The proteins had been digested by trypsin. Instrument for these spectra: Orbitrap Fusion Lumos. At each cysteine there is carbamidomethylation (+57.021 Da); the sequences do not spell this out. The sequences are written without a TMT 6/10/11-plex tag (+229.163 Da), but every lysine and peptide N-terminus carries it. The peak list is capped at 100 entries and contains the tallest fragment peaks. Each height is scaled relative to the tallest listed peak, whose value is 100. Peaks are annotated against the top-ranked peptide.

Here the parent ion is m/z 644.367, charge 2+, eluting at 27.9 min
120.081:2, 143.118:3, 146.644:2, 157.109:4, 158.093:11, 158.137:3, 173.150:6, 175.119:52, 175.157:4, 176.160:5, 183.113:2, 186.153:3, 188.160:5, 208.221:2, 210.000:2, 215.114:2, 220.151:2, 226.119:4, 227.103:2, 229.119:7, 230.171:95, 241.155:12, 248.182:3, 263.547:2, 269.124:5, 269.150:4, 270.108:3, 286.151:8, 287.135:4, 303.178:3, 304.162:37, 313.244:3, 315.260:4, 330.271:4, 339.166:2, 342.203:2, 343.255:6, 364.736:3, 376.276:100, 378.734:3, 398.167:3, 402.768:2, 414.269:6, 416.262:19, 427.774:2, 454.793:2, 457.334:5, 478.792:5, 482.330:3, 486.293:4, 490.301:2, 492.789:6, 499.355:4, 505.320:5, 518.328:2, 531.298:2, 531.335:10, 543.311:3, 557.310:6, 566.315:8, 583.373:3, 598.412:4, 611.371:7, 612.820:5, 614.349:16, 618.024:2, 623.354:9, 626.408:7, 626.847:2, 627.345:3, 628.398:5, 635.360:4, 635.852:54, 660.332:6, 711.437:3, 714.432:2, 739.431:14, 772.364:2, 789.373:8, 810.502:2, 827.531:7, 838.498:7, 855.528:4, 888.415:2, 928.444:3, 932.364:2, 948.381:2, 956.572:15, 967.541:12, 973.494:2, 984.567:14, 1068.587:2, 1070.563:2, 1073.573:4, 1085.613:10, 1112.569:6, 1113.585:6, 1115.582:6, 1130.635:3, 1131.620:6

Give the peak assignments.
230.171  whole tag
635.852  p-NH3++
175.119  y1+
304.162  y2+
956.572  a6+
984.567  b6+
739.431  b4-NH3+
967.541  b6-NH3+
158.093  y1-NH3+
286.151  y2-H2O+
789.373  y6+
838.498  b5-NH3+
827.531  a5+
611.371  b3-NH3+
343.255  b1+
660.332  y5+
557.310  b7++
492.789  b6++
628.398  b3+
499.355  b2+
635.360  p-H2O++
287.135  y2-NH3+
157.109  y1-H2O+
315.260  a1+
855.528  b5+
482.330  b2-NH3+
928.444  y7-NH3+
378.734  b4++

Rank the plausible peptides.
#1 LREQVEER	near certain, 99%

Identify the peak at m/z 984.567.
What appears at m/z 984.567 is b6+, namely the first 6 residues (LREQVE), charge 1+.